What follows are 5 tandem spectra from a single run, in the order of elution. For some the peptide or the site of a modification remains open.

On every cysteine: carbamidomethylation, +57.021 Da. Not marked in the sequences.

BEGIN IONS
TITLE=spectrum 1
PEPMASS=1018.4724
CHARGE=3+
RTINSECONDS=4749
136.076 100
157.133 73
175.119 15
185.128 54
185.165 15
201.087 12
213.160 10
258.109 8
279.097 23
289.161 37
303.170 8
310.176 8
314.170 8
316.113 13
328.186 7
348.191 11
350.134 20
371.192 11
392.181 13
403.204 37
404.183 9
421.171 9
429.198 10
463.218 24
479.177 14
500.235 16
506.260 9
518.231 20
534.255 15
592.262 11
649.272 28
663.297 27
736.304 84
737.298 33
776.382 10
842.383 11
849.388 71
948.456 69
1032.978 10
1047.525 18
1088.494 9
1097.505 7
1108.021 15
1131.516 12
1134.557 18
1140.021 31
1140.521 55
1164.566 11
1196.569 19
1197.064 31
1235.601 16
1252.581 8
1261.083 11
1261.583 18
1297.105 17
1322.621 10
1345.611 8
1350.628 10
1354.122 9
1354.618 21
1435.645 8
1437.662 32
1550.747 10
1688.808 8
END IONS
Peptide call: VLYDAELSQMQ(+0.98)THVSDTSVVLSMDNNR
How sure: tentative, 50%
Lower-ranked matches: VLYDAELSQ(+0.98)MQTHVSDTSVVLSMDNNR, tentative, 45%; VLYDAELSQMQTHVSDTSVVLSMDNNR picked at isotope +1, speculative, 5%
Protein match: Keratin, type II cytoskeletal 4 (KRT4, P19013) | Organism: Homo sapiens
Fragment annotation (top candidate): imm(Y) (136.076) | y1 (175.119) | a2 (185.165) | internal-AE (201.087) | b2 (213.160) | internal-YD (279.097) | y2 (289.161) | internal-AEL (314.170) | internal-DAE (316.113) | internal-YDA (350.134) | internal-LYD (392.181) | y3 (403.204) | internal-DAEL (429.198) | internal-LYDA (463.218) | internal-YDAE (479.177) | y4 (518.231) | y5 (649.272) | y6 (736.304) | y7 (849.388) | y8 (948.456) | y9 (1047.525) | y10 (1134.557) | y11 (1235.601) | b11-H2O (1261.583) | y12 (1350.628) | y13 (1437.662)

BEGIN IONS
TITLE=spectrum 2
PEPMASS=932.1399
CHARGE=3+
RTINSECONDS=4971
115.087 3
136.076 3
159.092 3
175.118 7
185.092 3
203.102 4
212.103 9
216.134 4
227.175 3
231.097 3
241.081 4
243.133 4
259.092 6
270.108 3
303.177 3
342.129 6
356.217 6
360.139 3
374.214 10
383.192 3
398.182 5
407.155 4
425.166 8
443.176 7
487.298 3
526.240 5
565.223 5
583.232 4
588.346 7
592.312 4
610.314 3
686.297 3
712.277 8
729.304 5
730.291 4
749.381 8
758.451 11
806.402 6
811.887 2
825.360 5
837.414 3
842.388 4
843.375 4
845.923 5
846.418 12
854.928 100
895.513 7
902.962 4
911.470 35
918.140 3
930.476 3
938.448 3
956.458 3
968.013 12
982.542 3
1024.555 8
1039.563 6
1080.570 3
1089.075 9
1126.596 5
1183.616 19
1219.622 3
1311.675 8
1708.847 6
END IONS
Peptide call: EETTR(+0.98)ELLLPNWQGSGSHGLTIAQR
How sure: firm, 99%
Lower-ranked matches: none in contention
Matched intensity: 85% | Backbone bonds with an ion: 21 of 24 | Protein match: Neuroblast differentiation-associated protein AHNAK (AHNAK, Q09666) | Organism: Homo sapiens | Order not fixed by the main ion series: T4-R5, G19-L20
Fragment annotation: imm(W) (159.092) | y1 (175.118) | internal-TT-H2O (185.092) | internal-TT (203.102) | internal-PN (212.103) | internal-LL (227.175) | a2 (231.097) | b2-H2O (241.081) | internal-EL (243.133) | b2 (259.092) | y2 (303.177) | b3-H2O (342.129) | internal-ELL (356.217) | b3 (360.139) | y3 (374.214) | internal-PNW (398.182) | b4-H2O (443.176) | y4 (487.298) | internal-PNWQ (526.240) | y5 (588.346) | b10 2+ (592.312) | b6-H2O (729.304) | b6-NH3 (730.291) | y14 2+ (749.381) | y7 (758.451) | b13 2+ (806.402) | b7-H2O (842.388) | b7-NH3 (843.375) | y16-H2O 2+ (845.923) | y16-NH3 2+ (846.418) | y16 2+ (854.928) | y8 (895.513) | y17-NH3 2+ (902.962) | y17 2+ (911.470) | b8-NH3 (956.458) | y18 2+ (968.013) | y9 (982.542) | y19 2+ (1024.555) | y10 (1039.563) | y20-NH3 2+ (1080.570) | y20 2+ (1089.075) | y11 (1126.596) | b10 (1183.616) | y13 (1311.675) | y16 (1708.847)

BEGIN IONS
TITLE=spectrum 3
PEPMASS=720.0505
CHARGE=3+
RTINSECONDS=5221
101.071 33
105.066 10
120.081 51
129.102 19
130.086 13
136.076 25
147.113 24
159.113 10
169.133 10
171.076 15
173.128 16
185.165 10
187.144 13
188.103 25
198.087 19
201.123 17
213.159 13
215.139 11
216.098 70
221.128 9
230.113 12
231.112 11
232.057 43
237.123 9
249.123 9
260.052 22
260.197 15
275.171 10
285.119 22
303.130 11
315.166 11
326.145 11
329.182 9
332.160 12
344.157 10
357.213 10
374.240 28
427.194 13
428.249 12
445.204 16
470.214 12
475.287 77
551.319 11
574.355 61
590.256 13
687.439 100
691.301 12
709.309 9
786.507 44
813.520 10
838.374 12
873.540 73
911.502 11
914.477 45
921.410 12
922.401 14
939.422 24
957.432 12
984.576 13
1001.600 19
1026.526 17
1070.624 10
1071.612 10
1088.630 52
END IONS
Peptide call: NTQTYTFTISQSVLVTNLK
How sure: firm, 99%
Lower-ranked matches: none in contention
Matched intensity: 80% | Backbone bonds with an ion: 15 of 18 | Protein match: Alpha-2-macroglobulin-like protein 1 (A2ML1, A8K2U0) | Organism: Homo sapiens | Order not fixed by the main ion series: N1-T2, Y5-T6, F7-T8
Fragment annotation: imm(Q) (101.071) | imm(F) (120.081) | y1-H2O (129.102) | y1-NH3 (130.086) | imm(Y) (136.076) | y1 (147.113) | internal-IS-CO (173.128) | internal-VL-CO (185.165) | internal-TI-CO (187.144) | a2 (188.103) | b2-H2O (198.087) | internal-IS (201.123) | internal-VL (213.159) | internal-TI (215.139) | b2 (216.098) | internal-TF-CO (221.128) | internal-TQ (230.113) | internal-TF-H2O (231.112) | internal-TF (249.123) | y2 (260.197) | internal-SQS-H2O (285.119) | internal-SQS (303.130) | internal-QSV (315.166) | b3-H2O (326.145) | internal-ISQ (329.182) | b3 (344.157) | y3-NH3 (357.213) | y3 (374.240) | b4-H2O (427.194) | internal-QSVL (428.249) | b4 (445.204) | y4 (475.287) | y5 (574.355) | b5-H2O (590.256) | y6 (687.439) | b6-H2O (691.301) | b6 (709.309) | y7 (786.507) | b7-H2O (838.374) | y8 (873.540) | b8-H2O (939.422) | b8 (957.432) | y9-NH3 (984.576) | y9 (1001.600) | y10-H2O (1070.624) | y10-NH3 (1071.612) | y10 (1088.630)

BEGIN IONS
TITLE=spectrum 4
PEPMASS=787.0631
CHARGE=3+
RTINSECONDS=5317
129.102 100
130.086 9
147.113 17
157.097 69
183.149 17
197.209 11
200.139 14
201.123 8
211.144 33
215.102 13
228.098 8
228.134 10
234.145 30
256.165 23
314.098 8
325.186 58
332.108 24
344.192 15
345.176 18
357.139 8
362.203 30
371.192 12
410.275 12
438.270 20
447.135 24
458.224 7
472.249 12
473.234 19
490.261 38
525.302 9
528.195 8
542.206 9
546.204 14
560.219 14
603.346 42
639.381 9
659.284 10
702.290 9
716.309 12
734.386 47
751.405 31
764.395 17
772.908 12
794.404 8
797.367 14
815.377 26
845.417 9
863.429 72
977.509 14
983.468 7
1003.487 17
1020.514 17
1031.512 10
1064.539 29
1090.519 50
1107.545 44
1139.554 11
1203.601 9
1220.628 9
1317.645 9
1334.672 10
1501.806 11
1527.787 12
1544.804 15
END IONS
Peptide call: GVVDSEDLPLNISR(+0.98)EMLQQSK
How sure: firm, 99%
Lower-ranked matches: none in contention
Matched intensity: 83% | Backbone bonds with an ion: 17 of 20 | Order not fixed by the main ion series: G1-V2, E6-D7, P9-L10
Fragment annotation: a2 (129.102) | y1-NH3 (130.086) | y1 (147.113) | b2 (157.097) | internal-LP-CO (183.149) | internal-LN-CO (200.139) | internal-IS (201.123) | internal-LP (211.144) | internal-VD (215.102) | internal-LN (228.134) | y2 (234.145) | b3 (256.165) | internal-DSE-H2O (314.098) | internal-PLN (325.186) | internal-DSE (332.108) | y3-H2O (344.192) | y3-NH3 (345.176) | y3 (362.203) | b4 (371.192) | internal-LPLN (438.270) | internal-DSED (447.135) | b5 (458.224) | y4-H2O (472.249) | y4-NH3 (473.234) | y4 (490.261) | internal-PLNIS (525.302) | y5 (603.346) | b7 (702.290) | y6 (734.386) | y13-NH3 2+ (764.395) | y13 2+ (772.908) | b8-H2O (797.367) | b8 (815.377) | y7-H2O (845.417) | y7 (863.429) | y8-NH3 (1003.487) | y8 (1020.514) | y9-NH3 (1090.519) | y9 (1107.545) | b11 (1139.554) | y10-NH3 (1203.601) | y10 (1220.628) | y11-NH3 (1317.645) | y11 (1334.672) | y13-NH3 (1527.787) | y13 (1544.804)

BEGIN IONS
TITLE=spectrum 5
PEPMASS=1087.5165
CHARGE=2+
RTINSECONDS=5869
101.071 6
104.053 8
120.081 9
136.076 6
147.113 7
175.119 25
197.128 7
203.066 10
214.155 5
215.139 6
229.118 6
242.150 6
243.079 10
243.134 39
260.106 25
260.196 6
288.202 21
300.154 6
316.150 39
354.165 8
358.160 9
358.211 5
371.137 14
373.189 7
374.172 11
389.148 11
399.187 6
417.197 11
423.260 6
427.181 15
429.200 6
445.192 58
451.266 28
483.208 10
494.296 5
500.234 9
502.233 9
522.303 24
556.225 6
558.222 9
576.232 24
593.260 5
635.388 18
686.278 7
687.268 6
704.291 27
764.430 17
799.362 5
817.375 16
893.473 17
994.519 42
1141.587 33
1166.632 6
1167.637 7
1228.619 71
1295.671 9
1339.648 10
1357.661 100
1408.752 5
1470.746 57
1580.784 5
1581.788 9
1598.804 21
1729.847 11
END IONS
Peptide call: SDLEMQIESFTEELAYLR
How sure: firm, 99%
Lower-ranked matches: none in contention
Matched intensity: 88% | Backbone bonds with an ion: 16 of 17 | Protein match: Keratin, type I cytoskeletal 24 (KRT24, Q2M2I5) | Organism: Homo sapiens | Order not fixed by the main ion series: S1-D2
Fragment annotation: imm(Q) (101.071) | imm(M) (104.053) | imm(F) (120.081) | imm(Y) (136.076) | y1 (175.119) | b2 (203.066) | internal-QI-CO (214.155) | internal-LE-CO (215.139) | internal-DL (229.118) | internal-QI (242.150) | internal-LE (243.134) | internal-MQ (260.106) | y2 (288.202) | b3 (316.150) | internal-DLE (358.160) | internal-EMQ-H2O (371.137) | internal-MQI (373.189) | internal-LEM (374.172) | internal-EMQ (389.148) | a4 (417.197) | b4-H2O (427.181) | b4 (445.192) | y3 (451.266) | internal-LEMQ (502.233) | y4 (522.303) | b5-H2O (558.222) | b5 (576.232) | y5 (635.388) | b6-H2O (686.278) | b6-NH3 (687.268) | b6 (704.291) | y6 (764.430) | b7-H2O (799.362) | b7 (817.375) | y7 (893.473) | y8 (994.519) | y9 (1141.587) | y10 (1228.619) | y11-H2O (1339.648) | y11 (1357.661) | y12 (1470.746) | y13-H2O (1580.784) | y13-NH3 (1581.788) | y13 (1598.804) | y14 (1729.847)

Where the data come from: Species: Homo sapiens. The sample: material: saliva; clinical group: healthy; fraction: 7. Enzymatic digestion was performed using trypsin. The experiment used HCD for fragmentation.